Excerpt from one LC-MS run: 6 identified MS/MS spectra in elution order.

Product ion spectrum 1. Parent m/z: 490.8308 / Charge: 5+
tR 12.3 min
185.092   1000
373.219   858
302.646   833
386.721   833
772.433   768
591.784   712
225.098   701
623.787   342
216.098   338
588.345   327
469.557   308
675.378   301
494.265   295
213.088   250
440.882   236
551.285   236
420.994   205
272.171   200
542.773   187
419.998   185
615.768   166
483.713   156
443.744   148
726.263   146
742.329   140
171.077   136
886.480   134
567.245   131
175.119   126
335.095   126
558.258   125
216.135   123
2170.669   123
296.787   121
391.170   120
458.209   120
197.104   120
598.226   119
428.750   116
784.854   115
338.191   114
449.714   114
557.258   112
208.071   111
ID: DPPSHHTSTSSNTNTNPSSKPTR
Reliability: 90%
Calculated monoisotopic mass: 2449.1218 Da | Mass error: -1.7 ppm | Bond coverage: 9 of 22 | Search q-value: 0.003
Fragment ions: y1 175.119, a2 185.092, int SH-CO 197.104, b2 213.088, int NT 216.098, int SK 216.135, int SH 225.098, y6^2+ 338.191, y3 373.219, y7^2+ 386.721, y8^2+ 443.744, y9^2+ 494.265, y10-NH3^2+ 542.773, y10^2+ 551.285, y5 588.345, b12-H2O^2+ 615.768, y6 675.378, y7 772.433, y8 886.480

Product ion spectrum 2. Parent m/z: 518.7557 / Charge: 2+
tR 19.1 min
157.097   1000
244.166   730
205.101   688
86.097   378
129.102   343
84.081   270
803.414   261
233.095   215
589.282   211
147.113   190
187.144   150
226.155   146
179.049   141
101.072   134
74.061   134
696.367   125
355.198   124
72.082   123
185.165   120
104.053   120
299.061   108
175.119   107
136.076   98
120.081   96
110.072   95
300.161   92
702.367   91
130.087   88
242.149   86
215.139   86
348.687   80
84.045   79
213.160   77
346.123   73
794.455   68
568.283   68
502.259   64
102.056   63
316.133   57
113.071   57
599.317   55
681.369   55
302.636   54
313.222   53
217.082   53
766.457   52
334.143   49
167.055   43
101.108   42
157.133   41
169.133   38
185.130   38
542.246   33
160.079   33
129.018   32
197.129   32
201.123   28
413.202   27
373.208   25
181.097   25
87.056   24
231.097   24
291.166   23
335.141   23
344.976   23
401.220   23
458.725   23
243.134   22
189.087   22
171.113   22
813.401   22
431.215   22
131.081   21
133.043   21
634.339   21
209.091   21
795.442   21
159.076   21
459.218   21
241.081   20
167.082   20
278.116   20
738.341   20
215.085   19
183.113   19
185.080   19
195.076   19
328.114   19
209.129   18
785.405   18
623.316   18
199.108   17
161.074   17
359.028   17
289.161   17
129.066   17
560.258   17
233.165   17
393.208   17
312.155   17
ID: TMTLSEEPK as its M+1 isotope
Reliability: 99%
Calculated monoisotopic mass: 1034.4954 Da | Bond coverage: 6 of 8 | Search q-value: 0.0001
Fragment ions: a1 74.061, imm(E-H2O) 84.045, imm(K-NH3) 84.081, imm(L/I) 86.097, imm(K) 101.108, imm(E) 102.056, imm(M) 104.053, y1-H2O 129.102, y1-NH3 130.087, y1 147.113, a2 205.101, b2-H2O 215.085, y2-H2O 226.155, b2 233.095, y2 244.166, b3-H2O 316.133, int SEE-H2O 328.114, b3 334.143, int SEE 346.123, y3-H2O 355.198, y3 373.208, y7-H2O^2+ 393.208, int TLSE 431.215, y8-H2O^2+ 458.725, y8-NH3^2+ 459.218, y5 589.282, y6 702.367, y7-H2O 785.405, y7 803.414

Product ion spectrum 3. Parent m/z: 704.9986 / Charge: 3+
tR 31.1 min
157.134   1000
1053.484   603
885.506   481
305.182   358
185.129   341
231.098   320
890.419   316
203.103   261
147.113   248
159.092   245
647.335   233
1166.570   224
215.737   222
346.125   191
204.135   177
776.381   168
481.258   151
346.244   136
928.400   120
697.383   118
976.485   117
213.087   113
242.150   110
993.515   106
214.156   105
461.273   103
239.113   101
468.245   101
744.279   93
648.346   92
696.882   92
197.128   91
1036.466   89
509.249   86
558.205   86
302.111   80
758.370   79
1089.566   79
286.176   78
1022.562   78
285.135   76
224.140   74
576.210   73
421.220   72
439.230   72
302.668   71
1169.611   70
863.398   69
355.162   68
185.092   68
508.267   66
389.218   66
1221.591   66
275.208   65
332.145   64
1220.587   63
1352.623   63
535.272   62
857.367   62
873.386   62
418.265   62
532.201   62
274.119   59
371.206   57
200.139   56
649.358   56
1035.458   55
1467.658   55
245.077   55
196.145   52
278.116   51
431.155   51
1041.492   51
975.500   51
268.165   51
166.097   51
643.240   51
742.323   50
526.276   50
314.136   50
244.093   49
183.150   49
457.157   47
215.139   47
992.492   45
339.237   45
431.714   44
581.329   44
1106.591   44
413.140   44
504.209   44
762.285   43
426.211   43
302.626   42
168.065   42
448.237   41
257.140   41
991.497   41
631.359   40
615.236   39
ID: ALTETEDWIYNEGEDAKK as its M+1 isotope
Reliability: 99%
Calculated monoisotopic mass: 2110.9695 Da | Bond coverage: 11 of 17 | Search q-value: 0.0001
Fragment ions: y1 147.113, a2 157.134, imm(W) 159.092, b2 185.129, b3-H2O 268.165, y2 275.208, b3 286.176, int TET-H2O 314.136, int TET 332.145, int TED 346.125, y3 346.244, int EDW 431.155, y4 461.273, int TEDW 532.201, y6 647.335, b7-H2O 742.323, y7-H2O 758.370, y7 776.381, y8-NH3 873.386, y8 890.419, b8-H2O 928.400, y9-NH3 1036.466, b9-H2O 1041.492, y9 1053.484, y10 1166.570

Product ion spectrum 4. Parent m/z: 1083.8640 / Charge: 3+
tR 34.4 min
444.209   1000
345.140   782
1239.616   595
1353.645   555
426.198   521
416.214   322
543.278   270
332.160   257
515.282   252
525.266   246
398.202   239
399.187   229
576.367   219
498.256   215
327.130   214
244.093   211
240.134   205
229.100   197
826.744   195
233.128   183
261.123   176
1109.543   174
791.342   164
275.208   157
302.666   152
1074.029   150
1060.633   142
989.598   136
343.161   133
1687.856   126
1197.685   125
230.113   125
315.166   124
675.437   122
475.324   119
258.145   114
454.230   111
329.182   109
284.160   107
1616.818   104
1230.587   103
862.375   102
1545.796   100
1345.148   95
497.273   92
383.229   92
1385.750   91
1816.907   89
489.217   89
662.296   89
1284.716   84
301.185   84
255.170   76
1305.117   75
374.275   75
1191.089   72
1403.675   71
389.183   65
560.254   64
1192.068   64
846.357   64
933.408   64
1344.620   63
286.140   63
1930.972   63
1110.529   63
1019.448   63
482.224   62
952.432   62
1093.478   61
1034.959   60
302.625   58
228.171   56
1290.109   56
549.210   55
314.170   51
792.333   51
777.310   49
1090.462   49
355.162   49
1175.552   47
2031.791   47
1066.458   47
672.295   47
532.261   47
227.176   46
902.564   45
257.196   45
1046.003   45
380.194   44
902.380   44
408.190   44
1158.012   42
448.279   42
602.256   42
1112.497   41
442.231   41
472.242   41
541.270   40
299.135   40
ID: VTGADVPMPYAGC(cam)LEAAC(cam)TSHASNIVTTVKK as its M+1 isotope
Reliability: 99%
Calculated monoisotopic mass: 3247.5676 Da | Bond coverage: 24 of 30 | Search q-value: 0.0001
Fragment ions: int VK 228.171, int PM 229.100, int TGA 230.113, int PY-CO 233.128, b3-H2O 240.134, int GAD 244.093, y2-H2O 257.196, b3 258.145, int PY 261.123, y2 275.208, int ADV 286.140, a4 301.185, int LEA 314.170, int SNI 315.166, b4 329.182, int PYA 332.160, int GADV 343.161, int TGAD 345.140, y3 374.275, int PYAG 389.183, a5 416.214, b5-H2O 426.198, b5 444.209, y4 475.324, int PMPY 489.217, a6 515.282, b6-H2O 525.266, b6 543.278, int PYAGC(cam) 549.210, int PMPYA 560.254, y5 576.367, int PYAGC(cam)L 662.296, y6 675.437, y8 902.564, y9 989.598, y10 1060.633, y20^2+ 1074.029, y21^2+ 1109.543, y22^2+ 1191.089, y11 1197.685, y23-H2O^2+ 1230.587, y23^2+ 1239.616, y12 1284.716, y24^2+ 1305.117, y25-NH3^2+ 1345.148, y25^2+ 1353.645, y13 1385.750, y14 1545.796, y15 1616.818, y16 1687.856, y17 1816.907

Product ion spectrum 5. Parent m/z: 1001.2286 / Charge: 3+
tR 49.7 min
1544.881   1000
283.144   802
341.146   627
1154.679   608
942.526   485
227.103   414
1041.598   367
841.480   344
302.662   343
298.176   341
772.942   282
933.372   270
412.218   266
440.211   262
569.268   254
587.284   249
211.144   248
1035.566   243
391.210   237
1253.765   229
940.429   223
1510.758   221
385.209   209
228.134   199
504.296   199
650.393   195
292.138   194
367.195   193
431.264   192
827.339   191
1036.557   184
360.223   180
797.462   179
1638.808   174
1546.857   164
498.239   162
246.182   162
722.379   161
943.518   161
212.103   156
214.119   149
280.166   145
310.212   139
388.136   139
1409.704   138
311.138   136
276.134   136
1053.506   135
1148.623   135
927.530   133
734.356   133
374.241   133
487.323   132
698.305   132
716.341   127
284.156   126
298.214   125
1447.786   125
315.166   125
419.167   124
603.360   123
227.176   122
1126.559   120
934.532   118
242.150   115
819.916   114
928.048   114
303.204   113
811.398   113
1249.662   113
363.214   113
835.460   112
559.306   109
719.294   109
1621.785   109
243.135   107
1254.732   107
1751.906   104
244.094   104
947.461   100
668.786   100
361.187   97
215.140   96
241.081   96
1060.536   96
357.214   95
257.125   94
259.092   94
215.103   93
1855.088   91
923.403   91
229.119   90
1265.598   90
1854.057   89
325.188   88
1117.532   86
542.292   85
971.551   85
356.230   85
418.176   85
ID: TPVSMAFVNISPLVPGHVLVTPIEVIDR as its M+1 isotope
Reliability: 90%
Calculated monoisotopic mass: 2999.6518 Da | Bond coverage: 11 of 27 | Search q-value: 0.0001
Fragment ions: b3-H2O 280.166, int PGH 292.138, b3 298.176, int PLV 310.212, int NIS 315.166, a4 357.214, int FVN 361.187, b4-H2O 367.195, b4 385.209, int VPGH 391.210, int NISP 412.218, b5-H2O 498.239, int PGHVL 504.296, b6-H2O 569.268, b6 587.284, int PGHVLV 603.360, b7-H2O 716.341, b7 734.356, y14^2+ 772.942, y7 841.480, y8 942.526, b9 947.461, y9 1041.598, b10 1060.536, y10 1154.679, y14 1544.881

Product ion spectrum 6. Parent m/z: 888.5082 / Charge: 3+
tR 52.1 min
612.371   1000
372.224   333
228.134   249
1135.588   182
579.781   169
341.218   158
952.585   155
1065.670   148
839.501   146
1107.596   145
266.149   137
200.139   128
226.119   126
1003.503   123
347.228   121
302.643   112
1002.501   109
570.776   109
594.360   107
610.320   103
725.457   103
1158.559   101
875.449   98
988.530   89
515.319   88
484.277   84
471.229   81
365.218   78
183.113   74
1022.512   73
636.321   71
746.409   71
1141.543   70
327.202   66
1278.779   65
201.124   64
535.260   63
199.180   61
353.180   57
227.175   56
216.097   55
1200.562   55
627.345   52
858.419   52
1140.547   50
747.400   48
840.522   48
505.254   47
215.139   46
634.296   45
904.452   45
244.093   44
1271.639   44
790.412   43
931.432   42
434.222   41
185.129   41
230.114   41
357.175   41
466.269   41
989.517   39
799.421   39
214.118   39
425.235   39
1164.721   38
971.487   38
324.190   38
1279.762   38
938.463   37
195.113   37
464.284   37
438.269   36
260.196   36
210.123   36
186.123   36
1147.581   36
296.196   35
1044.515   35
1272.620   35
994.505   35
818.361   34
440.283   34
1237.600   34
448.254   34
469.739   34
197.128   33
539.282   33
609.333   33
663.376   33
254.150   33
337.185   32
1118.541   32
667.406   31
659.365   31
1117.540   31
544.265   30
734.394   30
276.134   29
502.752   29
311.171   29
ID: QVITNAC(cam)ATQALINVLLNLPPASLK as its M+1 isotope
Reliability: 99%
Calculated monoisotopic mass: 2661.4888 Da | Bond coverage: 16 of 24 | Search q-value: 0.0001
Fragment ions: int AL 185.129, int NV-CO 186.123, int PP 195.113, int IT-H2O 197.128, int LI-CO 199.180, a2 200.139, y4-NH3^2+ 201.124, b2-H2O 210.123, int NV 214.118, int IT 215.139, int TN 216.097, int LI 227.175, b2 228.134, int TQ 230.114, y2 260.196, int PPA 266.149, b3-NH3 324.190, int INV 327.202, b3 341.218, y3 347.228, int PPAS 353.180, b4-NH3 425.235, int LNLP 438.269, int LINV 440.283, int PPASL 466.269, y5 515.319, b5-NH3 539.282, y6-H2O 594.360, b6-H2O 609.333, b6-NH3 610.320, y6 612.371, b6 627.345, y7 725.457, y8 839.501, b8 858.419, y9 952.585, y10 1065.670, b11-H2O 1140.547, b11-NH3 1141.543, b11 1158.559, y11 1164.721, b12 1271.639, y12 1278.779

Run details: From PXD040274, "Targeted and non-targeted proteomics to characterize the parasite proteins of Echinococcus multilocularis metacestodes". This sample is of Echinococcus multilocularis origin. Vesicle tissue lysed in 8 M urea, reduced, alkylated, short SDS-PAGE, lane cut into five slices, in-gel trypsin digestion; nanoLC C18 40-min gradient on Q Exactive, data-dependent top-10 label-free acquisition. Sample conditions: material: metacestode vesicle tissue; method: nanoLC C18, Q Exactive, data-dependent label-free. Protein digestion was performed with trypsin. Fragmentation used: HCD.